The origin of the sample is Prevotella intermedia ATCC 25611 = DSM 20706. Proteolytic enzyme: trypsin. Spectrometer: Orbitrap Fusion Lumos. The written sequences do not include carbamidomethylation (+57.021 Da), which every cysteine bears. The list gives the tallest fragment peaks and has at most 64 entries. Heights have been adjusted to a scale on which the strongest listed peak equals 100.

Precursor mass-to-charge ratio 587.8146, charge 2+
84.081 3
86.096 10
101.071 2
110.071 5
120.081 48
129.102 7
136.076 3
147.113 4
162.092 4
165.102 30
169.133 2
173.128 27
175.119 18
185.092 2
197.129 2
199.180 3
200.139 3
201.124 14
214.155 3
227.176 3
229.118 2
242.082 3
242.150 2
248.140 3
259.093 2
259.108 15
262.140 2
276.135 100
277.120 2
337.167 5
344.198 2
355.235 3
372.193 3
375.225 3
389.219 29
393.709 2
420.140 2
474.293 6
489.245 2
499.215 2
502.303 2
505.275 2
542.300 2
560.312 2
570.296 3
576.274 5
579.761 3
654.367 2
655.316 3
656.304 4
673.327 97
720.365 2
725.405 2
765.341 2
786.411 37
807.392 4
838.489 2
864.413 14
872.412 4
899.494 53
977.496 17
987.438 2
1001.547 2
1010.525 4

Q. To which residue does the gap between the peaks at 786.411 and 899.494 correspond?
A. gap=113.083; residue=leucine or isoleucine (L/I); residue mass=113.084

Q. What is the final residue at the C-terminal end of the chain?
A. Arginine, symbol R.

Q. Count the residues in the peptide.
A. Its length is 10 residues.

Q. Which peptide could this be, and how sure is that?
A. FQILPSQADR [99%]

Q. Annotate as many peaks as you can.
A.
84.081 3 ?
86.096 10 imm. L/I
101.071 2 imm. Q
110.071 5 ?
120.081 48 imm. F
129.102 7 ?
136.076 3 ?
147.113 4 ?
162.092 4 ?
165.102 30 ?
169.133 2 ?
173.128 27 ?
175.119 18 y1
185.092 2 PS internal
197.129 2 ?
199.180 3 IL-CO internal
200.139 3 ?
201.124 14 ?
214.155 3 QI-CO internal
227.176 3 IL internal
229.118 2 ?
242.082 3 ?
242.150 2 QI internal
248.140 3 a2
259.093 2 ?
259.108 15 b2-NH3
262.140 2 ?
276.135 100 b2
277.120 2 ?
337.167 5 y6++
344.198 2 ?
355.235 3 QIL internal
372.193 3 b3-NH3
375.225 3 ?
389.219 29 b3
393.709 2 y7++
420.140 2 ?
474.293 6 ?
489.245 2 y4
499.215 2 PSQAD internal
502.303 2 b4
505.275 2 y9-H2O++
542.300 2 ?
560.312 2 ?
570.296 3 ?
576.274 5 y5
579.761 3 ?
654.367 2 ?
655.316 3 y6-H2O
656.304 4 y6-NH3
673.327 97 y6
720.365 2 ?
725.405 2 ?
765.341 2 ?
786.411 37 y7
807.392 4 ?
838.489 2 ?
864.413 14 ?
872.412 4 ?
899.494 53 y8
977.496 17 ?
987.438 2 ?
1001.547 2 ?
1010.525 4 y9-NH3

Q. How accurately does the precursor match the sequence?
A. By calculation the m/z is 587.8144, which means an error of +0.4 ppm.

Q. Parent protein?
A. Peptidylprolyl isomerase (CTM58_10190, A0A2M8TQB0), residues 265 to 274; number of other genes with the same peptide: 11.

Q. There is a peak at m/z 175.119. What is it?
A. m/z 175.119 is identified as y1, representing the last residue (R), charge 1+.